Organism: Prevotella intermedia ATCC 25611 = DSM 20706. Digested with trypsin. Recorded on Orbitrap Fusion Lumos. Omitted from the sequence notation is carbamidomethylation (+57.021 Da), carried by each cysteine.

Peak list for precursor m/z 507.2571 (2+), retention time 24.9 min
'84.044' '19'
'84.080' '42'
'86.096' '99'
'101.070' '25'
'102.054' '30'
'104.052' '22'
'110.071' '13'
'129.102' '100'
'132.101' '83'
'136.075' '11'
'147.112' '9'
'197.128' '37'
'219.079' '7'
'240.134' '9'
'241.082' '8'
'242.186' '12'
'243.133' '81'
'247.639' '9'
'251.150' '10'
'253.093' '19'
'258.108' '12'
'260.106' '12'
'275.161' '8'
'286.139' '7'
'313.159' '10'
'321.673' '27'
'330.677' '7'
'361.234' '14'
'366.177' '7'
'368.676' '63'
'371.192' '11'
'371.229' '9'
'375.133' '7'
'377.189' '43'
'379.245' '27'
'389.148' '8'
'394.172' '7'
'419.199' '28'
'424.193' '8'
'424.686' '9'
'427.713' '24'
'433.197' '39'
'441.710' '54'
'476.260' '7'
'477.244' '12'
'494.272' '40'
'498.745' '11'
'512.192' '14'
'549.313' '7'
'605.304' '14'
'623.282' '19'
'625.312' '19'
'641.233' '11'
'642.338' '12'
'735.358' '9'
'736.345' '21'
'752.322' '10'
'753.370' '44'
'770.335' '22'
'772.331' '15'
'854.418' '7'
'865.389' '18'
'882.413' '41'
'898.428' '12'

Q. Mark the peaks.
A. imm(E-H2O) = 84.044 | imm(K-NH3) = 84.080 | imm(L/I) = 86.096 | imm(Q) = 101.070 | imm(E) = 102.054 | imm(M) = 104.052 | imm(H) = 110.071 | y1 = 132.101 | b2 = 242.186 | y2-H2O = 243.133 | b4++ = 247.639 | int. LH = 251.150 | int. HD = 253.093 | int. QE = 258.108 | int. MQ = 260.106 | b5++ = 313.159 | b3-H2O = 361.234 | int. LHD = 366.177 | b6-NH3++ = 368.676 | y3-H2O = 371.192 | int. DMQ = 375.133 | b6++ = 377.189 | b3 = 379.245 | int. MQE = 389.148 | b7-NH3++ = 433.197 | b7++ = 441.710 | b4-H2O = 476.260 | b4-NH3 = 477.244 | b4 = 494.272 | precursor-NH3++ = 498.745 | int. HDMQ = 512.192 | b5 = 625.312 | b6-H2O = 735.358 | b6-NH3 = 736.345 | b6 = 753.370 | y6 = 772.331 | a7 = 854.418 | b7-NH3 = 865.389 | b7 = 882.413

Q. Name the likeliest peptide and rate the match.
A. KLHDMQEI [99%]

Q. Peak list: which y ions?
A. y1 and y6.

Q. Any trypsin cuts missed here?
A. No cut occurred after K1, so the count is 1.